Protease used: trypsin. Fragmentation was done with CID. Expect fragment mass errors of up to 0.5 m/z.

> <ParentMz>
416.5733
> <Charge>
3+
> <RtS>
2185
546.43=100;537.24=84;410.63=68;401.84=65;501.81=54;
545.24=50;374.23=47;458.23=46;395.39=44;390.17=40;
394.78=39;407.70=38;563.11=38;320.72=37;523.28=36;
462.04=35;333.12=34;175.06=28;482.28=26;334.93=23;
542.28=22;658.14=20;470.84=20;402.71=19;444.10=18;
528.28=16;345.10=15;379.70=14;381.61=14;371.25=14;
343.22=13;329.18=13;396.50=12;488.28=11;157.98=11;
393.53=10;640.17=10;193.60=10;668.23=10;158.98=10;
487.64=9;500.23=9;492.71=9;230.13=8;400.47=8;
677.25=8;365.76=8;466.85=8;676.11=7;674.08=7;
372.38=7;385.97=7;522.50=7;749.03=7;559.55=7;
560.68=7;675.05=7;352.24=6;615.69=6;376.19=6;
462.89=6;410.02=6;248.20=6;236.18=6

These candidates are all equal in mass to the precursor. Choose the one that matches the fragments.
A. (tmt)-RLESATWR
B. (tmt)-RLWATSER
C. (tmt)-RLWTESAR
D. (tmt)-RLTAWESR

(C)

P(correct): 99%
Ions assigned: 175.06 y1+, 193.60 b1++, 333.12 y3+, 343.22 b3++, 393.53 b4++, 410.63 precursor-H2O+++, 458.23 b5++, 462.04 y4+, 462.89 y4+ M+1, 482.28 b2-NH3+, 492.71 b6-H2O++, 501.81 b6++, 528.28 b7-H2O++, 537.24 b7++, 563.11 y5+, 668.23 b3-NH3+